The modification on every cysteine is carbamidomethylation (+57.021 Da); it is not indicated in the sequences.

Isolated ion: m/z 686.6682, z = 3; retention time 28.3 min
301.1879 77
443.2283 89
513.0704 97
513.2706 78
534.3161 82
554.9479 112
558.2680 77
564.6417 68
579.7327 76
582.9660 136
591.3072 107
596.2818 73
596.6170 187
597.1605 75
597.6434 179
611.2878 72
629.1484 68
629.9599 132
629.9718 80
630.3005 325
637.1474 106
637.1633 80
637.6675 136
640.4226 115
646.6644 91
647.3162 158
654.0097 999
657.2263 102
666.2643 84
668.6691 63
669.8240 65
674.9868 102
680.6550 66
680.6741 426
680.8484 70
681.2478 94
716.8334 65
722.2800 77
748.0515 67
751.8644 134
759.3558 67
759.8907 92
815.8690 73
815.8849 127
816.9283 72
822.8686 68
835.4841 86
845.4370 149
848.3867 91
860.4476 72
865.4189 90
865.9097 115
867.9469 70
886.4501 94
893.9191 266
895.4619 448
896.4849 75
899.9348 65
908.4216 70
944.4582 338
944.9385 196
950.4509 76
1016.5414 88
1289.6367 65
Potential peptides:
* GITGVEDKES(+79.97)WHGKPLPK (confidence 60%)
* another sequence or form (confidence 40%)
Identified fragments:
301.1879 77 ?
443.2283 89 ?
513.0704 97 ?
513.2706 78 ?
534.3161 82 ?
554.9479 112 ?
558.2680 77 ?
564.6417 68 ?
579.7327 76 ?
582.9660 136 ?
591.3072 107 ?
596.2818 73 ?
596.6170 187 ?
597.1605 75 ?
597.6434 179 ?
611.2878 72 ?
629.1484 68 ?
629.9599 132 ?
629.9718 80 y16 3+
630.3005 325 ?
637.1474 106 ?
637.1633 80 ?
637.6675 136 ?
640.4226 115 ?
646.6644 91 ?
647.3162 158 ?
654.0097 999 precursor-H3PO4 3+
657.2263 102 ?
666.2643 84 ?
668.6691 63 ?
669.8240 65 ?
674.9868 102 ?
680.6550 66 ?
680.6741 426 precursor-H2O 3+
680.8484 70 ?
681.2478 94 ?
716.8334 65 ?
722.2800 77 ?
748.0515 67 ?
751.8644 134 ?
759.3558 67 ?
759.8907 92 ?
815.8690 73 ?
815.8849 127 y13 2+
816.9283 72 ?
822.8686 68 ?
835.4841 86 ?
845.4370 149 ?
848.3867 91 ?
860.4476 72 ?
865.4189 90 y14 2+
865.9097 115 ?
867.9469 70 ?
886.4501 94 ?
893.9191 266 y15 2+
895.4619 448 y16-H3PO4 2+
896.4849 75 ?
899.9348 65 ?
908.4216 70 ?
944.4582 338 y16 2+
944.9385 196 ?
950.4509 76 ?
1016.5414 88 ?
1289.6367 65 ?

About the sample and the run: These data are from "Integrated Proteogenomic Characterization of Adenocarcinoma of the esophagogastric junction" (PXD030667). This sample is of Homo sapiens origin. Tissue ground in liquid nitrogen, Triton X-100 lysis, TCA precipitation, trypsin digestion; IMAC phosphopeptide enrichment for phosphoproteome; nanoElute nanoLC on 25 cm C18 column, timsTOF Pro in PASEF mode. The digest was prepared with trypsin.